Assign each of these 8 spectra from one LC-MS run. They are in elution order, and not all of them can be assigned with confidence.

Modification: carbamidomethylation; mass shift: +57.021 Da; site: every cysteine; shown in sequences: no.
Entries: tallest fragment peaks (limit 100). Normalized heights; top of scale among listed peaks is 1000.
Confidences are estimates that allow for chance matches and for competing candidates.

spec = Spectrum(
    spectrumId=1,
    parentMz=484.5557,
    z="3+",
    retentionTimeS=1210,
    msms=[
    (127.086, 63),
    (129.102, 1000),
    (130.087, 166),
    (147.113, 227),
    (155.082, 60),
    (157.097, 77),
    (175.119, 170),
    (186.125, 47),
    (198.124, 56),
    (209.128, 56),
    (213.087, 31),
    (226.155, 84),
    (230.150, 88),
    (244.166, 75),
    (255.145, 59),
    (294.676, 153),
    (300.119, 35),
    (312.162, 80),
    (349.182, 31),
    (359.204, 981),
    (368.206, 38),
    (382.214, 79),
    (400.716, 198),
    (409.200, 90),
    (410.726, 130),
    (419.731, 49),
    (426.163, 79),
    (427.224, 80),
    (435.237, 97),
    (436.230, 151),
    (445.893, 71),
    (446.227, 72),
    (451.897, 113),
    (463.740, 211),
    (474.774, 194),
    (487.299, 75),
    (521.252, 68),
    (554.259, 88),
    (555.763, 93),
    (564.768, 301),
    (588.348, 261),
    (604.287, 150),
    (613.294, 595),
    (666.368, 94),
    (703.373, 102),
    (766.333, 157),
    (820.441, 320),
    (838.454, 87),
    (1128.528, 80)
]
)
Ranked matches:
- KPSDGS(ph)PDTKPSR (confidence 99%)
Assigned peaks: 175.12 [y1]; 359.20 [y3]; 487.30 [y4]; 588.35 [y5]; 294.68 [y5^2+]; 703.37 [y6]; 400.72 [y7^2+]; 226.16 [b2]; 157.10 [b3^2+]; 463.74 [y9-98^2+]; 521.25 [y10-98^2+]; 1128.53 [y11-98]; 564.77 [y11-98^2+]; 613.29 [y12-98^2+]; 209.13 [b2-17]; 554.26 [b6-98]; 766.33 [b8-98]; 451.90 [parent-98^3+]; 213.09 [internal-PD]; 230.15 [internal-TK]; 300.12 [internal-PSD]

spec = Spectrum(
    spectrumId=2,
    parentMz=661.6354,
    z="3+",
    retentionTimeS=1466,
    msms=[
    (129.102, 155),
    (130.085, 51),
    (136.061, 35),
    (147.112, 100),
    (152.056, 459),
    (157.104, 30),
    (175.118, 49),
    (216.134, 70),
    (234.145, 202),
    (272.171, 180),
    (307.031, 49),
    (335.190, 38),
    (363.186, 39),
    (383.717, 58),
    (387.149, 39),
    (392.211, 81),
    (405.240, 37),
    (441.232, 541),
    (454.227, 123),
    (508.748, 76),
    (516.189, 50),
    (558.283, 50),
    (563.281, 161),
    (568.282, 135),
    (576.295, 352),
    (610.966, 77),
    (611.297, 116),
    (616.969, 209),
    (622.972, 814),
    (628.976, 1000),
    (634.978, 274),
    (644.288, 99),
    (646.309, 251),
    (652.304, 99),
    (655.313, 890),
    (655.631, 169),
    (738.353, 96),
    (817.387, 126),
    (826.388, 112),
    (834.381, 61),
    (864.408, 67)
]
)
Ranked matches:
- RVQRPEDAS(ph)GGSSPSGTSK (confidence 80%)
- RVQRPEDASGGSS(ph)PSGTSK (confidence 15%)
The fragments leave the site open.
Assigned peaks, assuming the first: 147.11 [y1]; 234.15 [y2]; 335.19 [y3]; 392.21 [y4]; 576.30 [y6]; 864.41 [y10]; 383.72 [b6^2+]; 441.23 [b7^2+]; 129.10 [y1-18]; 130.09 [y1-17]; 216.13 [y2-18]; 558.28 [y6-18]; 646.31 [y7-17]; 568.28 [b11-98^2+]; 655.31 [b13-98^2+]; 826.39 [b17-98^2+]; 628.98 [parent-98^3+]; 655.63 [parent-18^3+]

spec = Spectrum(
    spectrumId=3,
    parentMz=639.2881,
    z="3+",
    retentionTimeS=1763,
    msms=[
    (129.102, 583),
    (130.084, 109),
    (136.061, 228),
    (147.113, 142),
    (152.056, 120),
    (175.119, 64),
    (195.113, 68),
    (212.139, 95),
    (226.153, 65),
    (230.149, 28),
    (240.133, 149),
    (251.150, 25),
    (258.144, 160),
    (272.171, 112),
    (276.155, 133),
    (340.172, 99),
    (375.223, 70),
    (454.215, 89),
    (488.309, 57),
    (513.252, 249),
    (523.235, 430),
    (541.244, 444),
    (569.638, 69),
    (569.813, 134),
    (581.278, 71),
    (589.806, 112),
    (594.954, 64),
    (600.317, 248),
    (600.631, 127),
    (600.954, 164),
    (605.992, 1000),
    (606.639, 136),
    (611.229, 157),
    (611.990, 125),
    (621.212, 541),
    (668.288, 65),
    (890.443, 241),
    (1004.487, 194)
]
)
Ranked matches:
- KTS(ph)EEEKNGSEELVEK (confidence 75%)
- KT(ph)SEEEKNGSEELVEK (confidence 15%)
The fragments leave the site open.
Assigned peaks, assuming the first: 147.11 [y1]; 276.16 [y2]; 375.22 [y3]; 488.31 [y4]; 890.44 [y8]; 1004.49 [y9]; 230.15 [b2]; 129.10 [y1-18]; 130.08 [y1-17]; 258.14 [y2-18]; 600.32 [y5-17]; 212.14 [b2-18]

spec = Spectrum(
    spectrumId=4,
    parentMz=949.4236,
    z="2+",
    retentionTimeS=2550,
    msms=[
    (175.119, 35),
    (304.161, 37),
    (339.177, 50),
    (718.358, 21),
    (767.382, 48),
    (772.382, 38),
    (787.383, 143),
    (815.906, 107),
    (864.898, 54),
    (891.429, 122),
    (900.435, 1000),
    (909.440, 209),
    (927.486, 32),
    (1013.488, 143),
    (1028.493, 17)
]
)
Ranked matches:
- (pyro)-QARPGPQS(ph)PGSPLEEER (confidence 90%)
Assigned peaks: 175.12 [y1]; 304.16 [y2]; 772.38 [y6]; 1013.49 [y9]; 339.18 [b3]; 718.36 [b7]; 787.38 [b8-98]; 1028.49 [b11-98]; 900.44 [parent-98^2+]

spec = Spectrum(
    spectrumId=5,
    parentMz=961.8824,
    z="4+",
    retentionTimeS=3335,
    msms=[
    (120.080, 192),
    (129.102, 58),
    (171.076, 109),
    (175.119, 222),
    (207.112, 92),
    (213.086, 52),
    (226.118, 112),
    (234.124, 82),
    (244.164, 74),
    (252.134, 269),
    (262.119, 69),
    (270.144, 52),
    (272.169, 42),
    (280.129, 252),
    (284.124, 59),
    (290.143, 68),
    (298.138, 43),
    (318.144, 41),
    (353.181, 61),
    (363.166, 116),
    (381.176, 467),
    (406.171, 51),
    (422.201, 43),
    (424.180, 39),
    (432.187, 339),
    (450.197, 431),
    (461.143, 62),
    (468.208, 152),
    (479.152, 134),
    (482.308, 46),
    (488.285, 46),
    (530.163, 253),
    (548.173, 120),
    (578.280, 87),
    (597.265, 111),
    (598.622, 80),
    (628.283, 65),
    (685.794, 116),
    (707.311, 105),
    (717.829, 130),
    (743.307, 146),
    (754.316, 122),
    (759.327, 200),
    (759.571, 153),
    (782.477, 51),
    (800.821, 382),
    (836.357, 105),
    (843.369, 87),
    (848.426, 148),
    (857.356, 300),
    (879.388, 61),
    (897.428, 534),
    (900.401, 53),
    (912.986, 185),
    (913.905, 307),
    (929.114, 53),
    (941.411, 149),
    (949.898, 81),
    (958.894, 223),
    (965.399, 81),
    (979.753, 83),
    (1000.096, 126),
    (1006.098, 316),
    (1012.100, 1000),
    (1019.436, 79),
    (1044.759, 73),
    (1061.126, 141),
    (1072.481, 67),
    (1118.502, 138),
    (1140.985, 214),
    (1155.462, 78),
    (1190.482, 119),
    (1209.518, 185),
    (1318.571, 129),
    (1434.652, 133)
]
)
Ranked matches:
- (pyro)-QS(ph)VTSFPDADAFHHQVHDDDLLS(ph)SSEEECKDR (confidence 35%)
- (pyro)-QS(ph)VTSFPDADAFHHQVHDDDLLSSS(ph)EEECKDR (confidence 25%)
- (pyro)-QS(ph)VTSFPDADAFHHQVHDDDLLSS(ph)SEEECKDR (confidence 20%)
- (pyro)-QSVT(ph)SFPDADAFHHQVHDDDLLS(ph)SSEEECKDR (confidence 5%)
The fragments leave the site open.
Assigned peaks, assuming the first: 175.12 [y1]; 290.14 [y2]; 707.31 [y5]; 836.36 [y6]; 965.40 [y7]; 1044.76 [y26^3+]; 479.15 [b4]; 1434.65 [y12-98]; 717.83 [y12-98^2+]; 958.89 [y16-98^2+]; 1140.99 [y19-98^2+]; 1209.52 [y20-98^2+]; 1318.57 [y22-98^2+]; 280.13 [b3-98]; 381.18 [b4-98]; 461.14 [b4-18]; 468.21 [b5-98]; 548.17 [b5-18]; 284.12 [internal-PDA]; 120.08 [imm F]

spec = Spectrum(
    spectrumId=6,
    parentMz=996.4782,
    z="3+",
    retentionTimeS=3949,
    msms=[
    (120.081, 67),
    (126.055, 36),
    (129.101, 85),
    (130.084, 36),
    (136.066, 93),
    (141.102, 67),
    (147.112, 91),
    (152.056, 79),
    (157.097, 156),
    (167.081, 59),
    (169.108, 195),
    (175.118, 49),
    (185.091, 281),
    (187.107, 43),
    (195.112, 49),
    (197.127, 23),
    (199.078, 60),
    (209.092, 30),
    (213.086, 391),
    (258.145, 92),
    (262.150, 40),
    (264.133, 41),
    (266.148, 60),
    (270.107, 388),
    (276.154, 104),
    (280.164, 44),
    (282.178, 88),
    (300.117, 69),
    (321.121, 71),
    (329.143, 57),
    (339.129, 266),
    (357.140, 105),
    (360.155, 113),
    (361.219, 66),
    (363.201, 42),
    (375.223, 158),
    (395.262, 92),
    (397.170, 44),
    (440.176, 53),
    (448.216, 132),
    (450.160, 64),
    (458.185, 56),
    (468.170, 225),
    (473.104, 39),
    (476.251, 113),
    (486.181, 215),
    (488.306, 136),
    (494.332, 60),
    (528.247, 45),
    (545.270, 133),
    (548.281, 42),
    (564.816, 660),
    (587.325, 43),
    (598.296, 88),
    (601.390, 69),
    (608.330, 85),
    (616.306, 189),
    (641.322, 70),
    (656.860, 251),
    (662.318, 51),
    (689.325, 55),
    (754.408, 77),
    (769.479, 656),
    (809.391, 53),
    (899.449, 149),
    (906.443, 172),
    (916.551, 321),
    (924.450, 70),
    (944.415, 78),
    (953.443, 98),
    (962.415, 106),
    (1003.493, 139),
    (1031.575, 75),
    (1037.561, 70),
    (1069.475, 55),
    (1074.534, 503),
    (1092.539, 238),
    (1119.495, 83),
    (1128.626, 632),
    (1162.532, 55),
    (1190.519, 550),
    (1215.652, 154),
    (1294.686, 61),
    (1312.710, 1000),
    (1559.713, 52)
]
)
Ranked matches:
- APPPPSS(ph)PPPGGAPDGSEPSPDFPALLVEK (confidence 75%)
- APPPPS(ph)SPPPGGAPDGSEPSPDFPALLVEK (confidence 20%)
The fragments leave the site open.
Assigned peaks, assuming the first: 147.11 [y1]; 276.15 [y2]; 375.22 [y3]; 488.31 [y4]; 601.39 [y5]; 769.48 [y7]; 916.55 [y8]; 1031.58 [y9]; 1128.63 [y10]; 564.82 [y10^2+]; 1215.65 [y11]; 608.33 [y11^2+]; 1312.71 [y12]; 656.86 [y12^2+]; 899.45 [y17^2+]; 266.15 [b3]; 363.20 [b4]; 1119.50 [b12]; 1190.52 [b13]; 129.10 [y1-18]; 130.08 [y1-17]; 258.15 [y2-18]; 1294.69 [y12-18]; 616.31 [b7-98]; 1092.54 [b13-98]; 141.10 [a2]; 1162.53 [a13]; 157.10 [internal-PS-28]; 167.08 [internal-PS-18]; 185.09 [internal-PS]; 195.11 [internal-PP]; 213.09 [internal-PD]; 270.11 [internal-PDG]; 282.18 [internal-PAL]; 300.12 [internal-SPD]; 357.14 [internal-PDGS]; 360.16 [internal-PDF]; 395.26 [internal-PALL]; 397.17 [internal-PSPD]; 476.25 [internal-PPPPS]; 486.18 [internal-PDGSE]; 494.33 [internal-PALLV]; 528.25 [internal-PDFPA]; 120.08 [imm F]

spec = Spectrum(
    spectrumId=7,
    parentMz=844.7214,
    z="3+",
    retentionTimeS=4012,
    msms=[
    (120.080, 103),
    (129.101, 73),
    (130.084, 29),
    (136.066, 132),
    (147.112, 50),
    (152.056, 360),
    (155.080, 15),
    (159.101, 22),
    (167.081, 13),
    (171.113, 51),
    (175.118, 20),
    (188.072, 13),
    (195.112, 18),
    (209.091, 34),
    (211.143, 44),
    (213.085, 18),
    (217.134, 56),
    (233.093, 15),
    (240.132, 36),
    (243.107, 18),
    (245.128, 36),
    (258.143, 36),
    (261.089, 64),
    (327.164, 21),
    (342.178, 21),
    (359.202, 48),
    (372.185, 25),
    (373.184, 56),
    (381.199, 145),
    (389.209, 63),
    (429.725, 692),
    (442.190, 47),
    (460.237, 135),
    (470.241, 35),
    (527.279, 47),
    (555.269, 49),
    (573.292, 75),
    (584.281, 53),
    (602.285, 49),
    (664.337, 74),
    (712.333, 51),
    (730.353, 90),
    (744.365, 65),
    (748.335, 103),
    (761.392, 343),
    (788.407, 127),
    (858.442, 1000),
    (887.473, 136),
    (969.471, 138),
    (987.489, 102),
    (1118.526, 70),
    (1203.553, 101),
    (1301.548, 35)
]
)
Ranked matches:
- LGSSDILNYS(ph)GNLMEPPFQNQK (confidence 70%)
- LGSS(ph)DILNYSGNLMEPPFQNQK (confidence 15%)
- LGS(ph)SDILNYSGNLMEPPFQNQK (confidence 10%)
The fragments leave the site open.
Assigned peaks, assuming the first: 147.11 [y1]; 389.21 [y3]; 195.11 [y3^2+]; 664.34 [y5]; 761.39 [y6]; 381.20 [y6^2+]; 858.44 [y7]; 429.73 [y7^2+]; 987.49 [y8]; 1118.53 [y9]; 171.11 [b2]; 258.14 [b3]; 573.29 [b6]; 1301.55 [b12]; 129.10 [y1-18]; 130.08 [y1-17]; 372.19 [y3-17]; 744.37 [y6-17]; 969.47 [y8-18]; 240.13 [b3-18]; 327.16 [b4-18]; 442.19 [b5-18]; 555.27 [b6-18]; 1203.55 [b12-98]; 217.13 [internal-PF-28]; 233.09 [internal-ME-28]; 243.11 [internal-QN]; 245.13 [internal-PF]; 261.09 [internal-ME]; 342.18 [internal-PPF]; 373.18 [internal-PFQ]; 470.24 [internal-PPFQ]; 584.28 [internal-PPFQN]; 712.33 [internal-PPFQNQ]; 120.08 [imm F]

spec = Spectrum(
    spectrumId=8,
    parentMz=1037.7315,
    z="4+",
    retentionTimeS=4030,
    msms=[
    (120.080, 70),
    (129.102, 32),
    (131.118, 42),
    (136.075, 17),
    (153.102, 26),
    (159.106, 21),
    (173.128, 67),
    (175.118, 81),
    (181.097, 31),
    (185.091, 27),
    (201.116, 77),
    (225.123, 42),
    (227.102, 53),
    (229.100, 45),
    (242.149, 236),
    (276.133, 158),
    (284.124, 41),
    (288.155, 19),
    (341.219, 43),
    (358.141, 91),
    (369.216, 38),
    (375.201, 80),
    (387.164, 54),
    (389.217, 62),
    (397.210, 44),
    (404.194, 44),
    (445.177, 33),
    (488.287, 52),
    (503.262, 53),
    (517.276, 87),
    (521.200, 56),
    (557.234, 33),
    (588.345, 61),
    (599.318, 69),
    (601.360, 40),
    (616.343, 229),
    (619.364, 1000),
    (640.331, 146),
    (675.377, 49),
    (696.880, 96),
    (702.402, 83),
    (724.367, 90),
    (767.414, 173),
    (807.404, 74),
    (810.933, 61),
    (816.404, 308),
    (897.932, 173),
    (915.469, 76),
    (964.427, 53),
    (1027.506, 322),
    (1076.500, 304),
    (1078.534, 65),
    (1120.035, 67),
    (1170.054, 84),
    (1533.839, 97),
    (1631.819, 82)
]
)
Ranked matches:
- LQFQVPEGLCASS(ph)PTLTSPMEYPSPVNSLHT(ph)PPLHR (confidence 45%)
- LQFQVPEGLCASSPTLTS(ph)PMEYPSPVNSLHT(ph)PPLHR (confidence 15%)
- LQFQVPEGLCAS(ph)SPTLTSPMEYPSPVNSLHT(ph)PPLHR (confidence 10%)
- LQFQVPEGLCASSPT(ph)LTSPMEYPSPVNSLHT(ph)PPLHR (confidence 5%)
- another sequence or form (confidence 25%)
The fragments leave the site open.
Assigned peaks, assuming the first: 175.12 [y1]; 619.36 [y5]; 724.37 [y12^2+]; 1631.82 [y14]; 816.40 [y14^2+]; 897.93 [y15^2+]; 1076.50 [y18^2+]; 242.15 [b2]; 389.22 [b3]; 517.28 [b4]; 616.34 [b5]; 702.40 [y6-98]; 675.38 [y12-98^2+]; 1533.84 [y14-98]; 767.41 [y14-98^2+]; 807.40 [y14-18^2+]; 1027.51 [y18-98^2+]; 225.12 [b2-17]; 599.32 [b5-17]; 588.35 [a5]; 185.09 [internal-SP]; 227.10 [internal-PE]; 229.10 [internal-PM]; 276.13 [internal-QF]; 284.12 [internal-PEG]; 358.14 [internal-PME]; 375.20 [internal-FQV]; 404.19 [internal-QFQ]; 445.18 [internal-SPME]; 503.26 [internal-QFQV]; 557.23 [internal-PEGLC]; 120.08 [imm F]; 136.08 [imm Y]

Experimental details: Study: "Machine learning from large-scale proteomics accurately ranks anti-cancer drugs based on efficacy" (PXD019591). The sample was prepared from Homo sapiens. Experimental condition: material: cancer cell line. Protein digestion was performed with trypsin. Recorded on Q Exactive Plus.